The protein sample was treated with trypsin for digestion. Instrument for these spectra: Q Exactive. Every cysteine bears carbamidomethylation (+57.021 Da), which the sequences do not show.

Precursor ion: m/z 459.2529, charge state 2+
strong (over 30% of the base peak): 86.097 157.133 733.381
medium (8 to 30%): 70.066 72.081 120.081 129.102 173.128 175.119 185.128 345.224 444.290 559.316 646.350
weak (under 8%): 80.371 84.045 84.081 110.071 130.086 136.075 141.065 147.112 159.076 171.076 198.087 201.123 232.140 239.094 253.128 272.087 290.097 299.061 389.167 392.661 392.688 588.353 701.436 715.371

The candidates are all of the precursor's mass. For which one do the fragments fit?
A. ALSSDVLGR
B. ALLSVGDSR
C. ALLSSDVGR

Choose A, ALSSDVLGR.

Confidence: very strong
What each peak is: y1 (175.119), y2 (232.140), y3 (345.224), y4 (444.290), y5 (559.316), y6 (646.350), y7 (733.381), b2 (185.128), y7-H2O (715.371), a2 (157.133), LS-CO internal (173.128), LS internal (201.123), SSD-H2O internal (272.087), SSD internal (290.097), SSDV internal (389.167), imm(V) (72.081), imm(L/I) (86.097)